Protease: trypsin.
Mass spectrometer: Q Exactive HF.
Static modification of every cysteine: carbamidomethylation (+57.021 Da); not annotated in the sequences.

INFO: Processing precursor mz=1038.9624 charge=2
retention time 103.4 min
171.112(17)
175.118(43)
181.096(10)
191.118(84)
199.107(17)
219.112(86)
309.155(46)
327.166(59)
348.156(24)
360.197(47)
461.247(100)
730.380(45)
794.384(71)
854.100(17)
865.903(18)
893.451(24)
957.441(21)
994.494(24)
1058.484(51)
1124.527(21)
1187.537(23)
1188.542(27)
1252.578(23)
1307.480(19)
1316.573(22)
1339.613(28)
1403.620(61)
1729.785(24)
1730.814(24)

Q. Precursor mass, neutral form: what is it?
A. That works out to 2075.910 Da: (m/z − 1.00728) × 2.

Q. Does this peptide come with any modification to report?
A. Yep: oxidation on M13.

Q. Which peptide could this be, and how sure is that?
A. AFEPTQSEETYSM(ox)VTANR [almost certain, 99%]

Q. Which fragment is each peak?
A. 171.112 (int PT-CO), 175.118 (y1), 181.096 (int PT-H2O), 191.118 (a2), 199.107 (int PT), 219.112 (b2), 309.155 (int PTQ-H2O), 327.166 (int PTQ), 348.156 (b3), 360.197 (y3), 461.247 (y4), 730.380 (y7-CH4SO), 794.384 (y7), 893.451 (y8-CH4SO), 957.441 (y8), 994.494 (y9-CH4SO), 1058.484 (y9), 1187.537 (y10), 1188.542 (y10 isotope), 1252.578 (y11-CH4SO), 1316.573 (y11), 1339.613 (y12-CH4SO), 1403.620 (y12), 1729.785 (y15)

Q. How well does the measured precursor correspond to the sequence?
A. A theoretical m/z of 1038.9626 puts the error at -0.2 ppm.